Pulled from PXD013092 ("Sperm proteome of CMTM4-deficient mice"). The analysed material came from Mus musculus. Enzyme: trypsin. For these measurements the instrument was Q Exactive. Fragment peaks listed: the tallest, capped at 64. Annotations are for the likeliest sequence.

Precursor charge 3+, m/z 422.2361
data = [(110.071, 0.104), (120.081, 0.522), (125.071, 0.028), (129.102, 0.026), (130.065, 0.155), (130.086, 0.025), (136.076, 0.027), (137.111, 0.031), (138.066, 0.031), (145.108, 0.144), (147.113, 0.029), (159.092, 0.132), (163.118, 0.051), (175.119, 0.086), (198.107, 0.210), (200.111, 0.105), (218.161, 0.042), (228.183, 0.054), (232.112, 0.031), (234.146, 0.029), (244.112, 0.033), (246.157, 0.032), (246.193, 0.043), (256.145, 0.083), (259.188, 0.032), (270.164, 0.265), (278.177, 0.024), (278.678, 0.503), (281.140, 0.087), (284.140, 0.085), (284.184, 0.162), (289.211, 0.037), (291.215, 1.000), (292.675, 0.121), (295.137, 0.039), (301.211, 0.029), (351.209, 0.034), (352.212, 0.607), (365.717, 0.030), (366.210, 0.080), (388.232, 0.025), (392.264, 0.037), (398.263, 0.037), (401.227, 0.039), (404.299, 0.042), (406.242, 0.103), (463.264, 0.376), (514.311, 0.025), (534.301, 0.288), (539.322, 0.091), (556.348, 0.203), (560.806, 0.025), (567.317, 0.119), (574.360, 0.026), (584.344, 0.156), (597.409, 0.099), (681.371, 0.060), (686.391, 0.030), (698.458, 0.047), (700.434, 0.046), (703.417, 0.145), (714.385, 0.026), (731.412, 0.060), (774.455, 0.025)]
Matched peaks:
y(1) +K(itraq4)	291.215
y(2) +D	406.242
y(3) +G	463.264
y(4) +A	534.301
y(5) +F	681.371
b(1) +(itraq4)-R	301.211
b(2) +P	398.263
b(3) +W	584.344
b(3)^2	292.675
b(4) +F	731.412
b(4)^2	366.210
y(2)-H2O	388.232
b(3)-NH3	567.317
b(4)-NH3	714.385
a(3)	556.348
a(4)	703.417
PW-CO internal	256.145
PW internal	284.140
immonium F	120.081
immonium W	159.092
intact tag	145.108
Interpretation: (itraq4)-RPWFAGDK(itraq4)
Confidence in the match: 0.90
Modifications: an iTRAQ 4-plex tag on the N-terminus and an iTRAQ 4-plex tag on K8
Chemical formula: C54[13C]6H89N15[15N]2O13
Calculated mass: 1263.6968 Da
Precursor mass error: -8.1 ppm
Share of listed intensity explained: 52%
Backbone bonds with an ion: 7 of 7
Observed mass: 1263.686 Da
Order not fixed by the main ion series: none